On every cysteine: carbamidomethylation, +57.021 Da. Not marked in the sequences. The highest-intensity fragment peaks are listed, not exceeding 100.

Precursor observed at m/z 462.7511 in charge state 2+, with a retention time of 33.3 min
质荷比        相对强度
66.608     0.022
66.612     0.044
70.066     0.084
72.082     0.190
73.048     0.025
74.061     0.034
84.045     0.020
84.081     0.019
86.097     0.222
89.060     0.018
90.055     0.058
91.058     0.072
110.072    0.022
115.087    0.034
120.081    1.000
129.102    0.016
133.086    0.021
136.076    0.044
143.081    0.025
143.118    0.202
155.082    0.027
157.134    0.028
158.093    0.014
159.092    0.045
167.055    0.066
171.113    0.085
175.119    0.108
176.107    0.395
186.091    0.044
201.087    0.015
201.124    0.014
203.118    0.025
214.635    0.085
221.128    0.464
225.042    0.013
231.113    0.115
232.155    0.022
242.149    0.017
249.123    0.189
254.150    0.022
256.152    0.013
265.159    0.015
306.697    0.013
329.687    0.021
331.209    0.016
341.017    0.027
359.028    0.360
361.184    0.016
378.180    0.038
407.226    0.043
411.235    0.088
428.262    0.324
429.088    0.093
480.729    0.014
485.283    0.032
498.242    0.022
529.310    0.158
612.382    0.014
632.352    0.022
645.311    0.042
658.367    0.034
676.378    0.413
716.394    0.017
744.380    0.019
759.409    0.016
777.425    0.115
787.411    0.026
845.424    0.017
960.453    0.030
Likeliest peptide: FTFTPGVR (confident, 99%)
Chemical formula: C44H65N11O11 | Intensity explained: 59% | From protein: TonB family protein (MXAN_0821, Q1DE39) | Residues: 608-615 | Protein's organism: Myxococcus xanthus | Observed mass: 923.488 Da | Residues whose order the peaks leave open: G6-V7
Peak labels: y1 at 175.119; y3 at 331.209; y4 at 428.262; y4++ at 214.635; y5 at 529.310; y5++ at 265.159; y6 at 676.378; y7 at 777.425; b2 at 249.123; y1-NH3 at 158.093; y4-NH3 at 411.235; y5-H2O++ at 256.152; y6-H2O at 658.367; y6-H2O++ at 329.687; y7-H2O at 759.409; b2-H2O at 231.113; b3-H2O at 378.180; a2 at 221.128; int(PG) at 155.082; int(PGV) at 254.150; immonium P at 70.066; immonium V at 72.082; immonium T at 74.061; immonium F at 120.081

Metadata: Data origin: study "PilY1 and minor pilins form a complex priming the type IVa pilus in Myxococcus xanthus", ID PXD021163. Organism: Myxococcus xanthus DK 1622. Experimental condition: strain: DK1622 derivative. Protein cleavage by trypsin. The mass spectrometer used for acquisition was Q Exactive.